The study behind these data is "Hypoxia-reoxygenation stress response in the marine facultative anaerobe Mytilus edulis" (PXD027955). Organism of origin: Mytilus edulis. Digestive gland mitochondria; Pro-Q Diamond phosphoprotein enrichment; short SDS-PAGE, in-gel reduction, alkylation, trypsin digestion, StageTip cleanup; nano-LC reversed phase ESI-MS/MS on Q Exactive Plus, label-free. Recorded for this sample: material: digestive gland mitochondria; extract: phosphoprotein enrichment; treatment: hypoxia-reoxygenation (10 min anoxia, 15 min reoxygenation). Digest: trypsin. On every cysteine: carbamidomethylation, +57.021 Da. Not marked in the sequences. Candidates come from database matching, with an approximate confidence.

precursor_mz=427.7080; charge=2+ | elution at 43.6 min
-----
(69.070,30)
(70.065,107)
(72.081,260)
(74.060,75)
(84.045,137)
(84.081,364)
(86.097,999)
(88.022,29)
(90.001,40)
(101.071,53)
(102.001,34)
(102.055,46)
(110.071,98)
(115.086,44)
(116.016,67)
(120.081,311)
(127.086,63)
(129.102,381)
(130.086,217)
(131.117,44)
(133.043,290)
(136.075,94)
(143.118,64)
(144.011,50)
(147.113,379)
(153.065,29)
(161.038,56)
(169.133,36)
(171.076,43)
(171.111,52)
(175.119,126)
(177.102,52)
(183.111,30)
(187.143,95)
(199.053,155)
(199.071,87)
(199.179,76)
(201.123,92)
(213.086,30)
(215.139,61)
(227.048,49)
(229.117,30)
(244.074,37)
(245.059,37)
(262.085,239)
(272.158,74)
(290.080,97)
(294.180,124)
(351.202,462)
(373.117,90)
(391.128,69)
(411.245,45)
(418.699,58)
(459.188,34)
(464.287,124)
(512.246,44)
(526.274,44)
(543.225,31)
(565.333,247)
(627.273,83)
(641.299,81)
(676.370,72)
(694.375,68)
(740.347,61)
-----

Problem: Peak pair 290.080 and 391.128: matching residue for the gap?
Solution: It works out to 101.048, which fits threonine (T) (residue mass 101.048).

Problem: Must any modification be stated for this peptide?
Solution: Nope.

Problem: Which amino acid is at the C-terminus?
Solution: Lysine, K.

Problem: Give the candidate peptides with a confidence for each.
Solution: CETIGFK (secure, 99%)

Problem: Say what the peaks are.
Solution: T immonium at 74.060 | E-H2O immonium at 84.045 | K-NH3 immonium at 84.081 | L/I immonium at 86.097 | E immonium at 102.055 | F immonium at 120.081 | y1-H2O at 129.102 | y1-NH3 at 130.086 | a1 at 133.043 | int IG-CO at 143.118 | y1 at 147.113 | int IG at 171.111 | int TI-CO at 187.143 | int TI at 215.139 | a2 at 262.085 | int TIG at 272.158 | b2 at 290.080 | y2 at 294.180 | y3 at 351.202 | b3-H2O at 373.117 | b3 at 391.128 | parent-H2O^2 at 418.699 | y4 at 464.287 | b5-H2O at 543.225 | y5 at 565.333 | y6-H2O at 676.370 | y6 at 694.375

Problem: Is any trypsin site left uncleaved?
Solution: None.

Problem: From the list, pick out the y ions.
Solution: y1, y2, y3, y4, y5 and y6.

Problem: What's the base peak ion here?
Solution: At m/z 86.097 the ion is L/I immonium, which denotes the immonium ion of leucine or isoleucine.

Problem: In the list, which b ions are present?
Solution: b2 and b3.